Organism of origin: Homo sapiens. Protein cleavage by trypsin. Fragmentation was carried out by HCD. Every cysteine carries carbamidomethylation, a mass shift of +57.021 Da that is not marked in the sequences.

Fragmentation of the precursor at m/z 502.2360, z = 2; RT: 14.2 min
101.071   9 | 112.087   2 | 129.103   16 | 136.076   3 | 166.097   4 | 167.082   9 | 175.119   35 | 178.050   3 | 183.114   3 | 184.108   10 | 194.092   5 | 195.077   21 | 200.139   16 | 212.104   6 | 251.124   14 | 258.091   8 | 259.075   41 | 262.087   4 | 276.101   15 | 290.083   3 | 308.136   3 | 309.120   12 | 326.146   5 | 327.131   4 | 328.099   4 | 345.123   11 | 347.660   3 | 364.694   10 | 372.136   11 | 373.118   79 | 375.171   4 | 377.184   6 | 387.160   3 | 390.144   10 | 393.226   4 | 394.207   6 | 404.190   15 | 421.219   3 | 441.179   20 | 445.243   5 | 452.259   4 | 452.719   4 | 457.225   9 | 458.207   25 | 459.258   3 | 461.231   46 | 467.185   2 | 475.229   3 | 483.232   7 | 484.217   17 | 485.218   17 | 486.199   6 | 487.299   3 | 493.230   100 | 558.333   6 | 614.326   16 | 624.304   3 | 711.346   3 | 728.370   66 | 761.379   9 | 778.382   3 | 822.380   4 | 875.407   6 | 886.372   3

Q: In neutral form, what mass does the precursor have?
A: The m/z less the proton mass (1.00728), all multiplied by 2, is 1002.457 Da.

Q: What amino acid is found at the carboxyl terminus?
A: It is arginine (R).

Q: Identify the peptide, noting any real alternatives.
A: QM[Oxidation]NIPGGDR [high]

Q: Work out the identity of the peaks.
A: {"a1": 101.071, "R-NH3 immonium": 112.087, "y1": 175.119, "b2-CH4SO": 212.104, "y5++": 251.124, "b2-H2O": 258.091, "b2-NH3": 259.075, "M[Oxidation]N internal": 262.087, "b2": 276.101, "b3-CH4SO": 326.146, "PGGD internal": 327.131, "b3-H2O": 372.136, "b3-NH3": 373.118, "M[Oxidation]NI internal": 375.171, "y4-NH3": 387.160, "b3": 390.144, "y4": 404.190, "y5-H2O": 483.232, "y5-NH3": 484.217, "b4-H2O": 485.218, "b4-NH3": 486.199, "prec-H2O++": 493.230, "y6": 614.326, "y7-NH3": 711.346, "y7": 728.370, "y8": 875.407}

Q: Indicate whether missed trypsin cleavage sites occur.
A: Count: 0.

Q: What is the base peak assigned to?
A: The ion prec-H2O++ accounts for m/z 493.230: the whole peptide after loss of water.

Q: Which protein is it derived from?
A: Testin (TES, Q9UGI8), residues 205 to 213.